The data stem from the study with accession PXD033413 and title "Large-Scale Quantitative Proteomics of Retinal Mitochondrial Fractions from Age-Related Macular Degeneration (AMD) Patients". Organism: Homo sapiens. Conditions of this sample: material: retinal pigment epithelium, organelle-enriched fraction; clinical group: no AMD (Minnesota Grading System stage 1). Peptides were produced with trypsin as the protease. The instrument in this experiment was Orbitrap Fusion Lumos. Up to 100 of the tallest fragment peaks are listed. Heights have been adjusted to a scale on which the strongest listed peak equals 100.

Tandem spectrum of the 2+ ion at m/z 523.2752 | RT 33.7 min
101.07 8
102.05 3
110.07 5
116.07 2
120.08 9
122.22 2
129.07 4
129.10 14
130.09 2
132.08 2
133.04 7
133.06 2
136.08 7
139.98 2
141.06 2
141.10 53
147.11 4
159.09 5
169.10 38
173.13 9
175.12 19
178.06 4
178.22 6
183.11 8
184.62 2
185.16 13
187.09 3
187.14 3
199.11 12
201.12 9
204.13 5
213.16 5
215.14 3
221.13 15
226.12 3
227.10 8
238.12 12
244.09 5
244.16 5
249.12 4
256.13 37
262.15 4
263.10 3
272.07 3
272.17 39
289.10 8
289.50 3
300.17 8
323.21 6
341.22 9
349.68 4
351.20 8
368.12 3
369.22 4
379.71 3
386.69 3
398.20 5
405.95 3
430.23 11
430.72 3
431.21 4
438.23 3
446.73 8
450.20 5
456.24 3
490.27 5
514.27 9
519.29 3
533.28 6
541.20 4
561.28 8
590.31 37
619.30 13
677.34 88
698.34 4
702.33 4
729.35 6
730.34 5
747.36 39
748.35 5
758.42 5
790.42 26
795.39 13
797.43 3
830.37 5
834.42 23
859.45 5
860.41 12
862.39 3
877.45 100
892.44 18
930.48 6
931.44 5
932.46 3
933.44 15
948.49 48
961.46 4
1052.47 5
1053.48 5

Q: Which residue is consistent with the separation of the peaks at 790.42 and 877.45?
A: The gap amounts to 87.03; the matching residue is serine (S) at residue mass 87.03.

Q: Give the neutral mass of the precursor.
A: Take the m/z, subtract 1.00728, multiply what remains by 2, and you get 1044.536 Da.

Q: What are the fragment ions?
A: 175.12 y_1, 533.28 y_5, 590.31 y_6, 677.34 y_7, 790.42 y_8, 877.45 y_9, 948.49 y_10, 169.10 b_2, 256.13 b_3, 369.22 b_4, 456.24 b_5, 859.45 y_9-18, 430.72 y_9-17^2, 930.48 y_10-18, 238.12 b_3-18, 351.20 b_4-18, 438.23 b_5-18, 141.10 a_2, 341.22 a_4, 514.27 p-18^2, 101.07 GA-28 internal, 129.07 GA internal, 173.13 SL-28 internal, 183.11 SL-18 internal, 201.12 SL internal

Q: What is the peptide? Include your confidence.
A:
1. PASLSGGAMVR, high, 99%

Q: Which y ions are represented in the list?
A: y1, y5, y6, y7, y8, y9 and y10.